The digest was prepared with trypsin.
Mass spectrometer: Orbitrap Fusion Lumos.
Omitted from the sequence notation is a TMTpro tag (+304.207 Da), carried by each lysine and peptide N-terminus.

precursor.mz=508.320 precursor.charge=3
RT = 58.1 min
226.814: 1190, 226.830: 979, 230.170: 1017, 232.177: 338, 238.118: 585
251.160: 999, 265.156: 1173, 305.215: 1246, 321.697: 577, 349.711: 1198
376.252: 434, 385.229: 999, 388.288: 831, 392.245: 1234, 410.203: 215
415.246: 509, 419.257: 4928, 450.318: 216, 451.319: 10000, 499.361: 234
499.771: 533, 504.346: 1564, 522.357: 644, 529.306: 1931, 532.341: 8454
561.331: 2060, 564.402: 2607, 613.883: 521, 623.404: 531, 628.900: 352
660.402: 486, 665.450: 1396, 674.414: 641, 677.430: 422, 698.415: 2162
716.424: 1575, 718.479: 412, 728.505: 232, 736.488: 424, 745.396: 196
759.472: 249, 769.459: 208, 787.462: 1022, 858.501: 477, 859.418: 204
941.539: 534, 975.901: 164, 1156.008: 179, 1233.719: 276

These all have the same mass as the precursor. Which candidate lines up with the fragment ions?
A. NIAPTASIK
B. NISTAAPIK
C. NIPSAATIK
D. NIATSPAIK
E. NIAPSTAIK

Answer: C

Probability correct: 0.99
Peak assignments: 305.215 intact tag | 419.257 b1 | 451.319 y1 | 504.346 a2 | 532.341 b2 | 564.402 y2 | 665.450 y3 | 698.415 b4-H2O | 716.424 b4 | 718.479 y4-H2O | 736.488 y4 | 759.472 a5 | 787.462 b5 | 858.501 b6 | 941.539 b7-H2O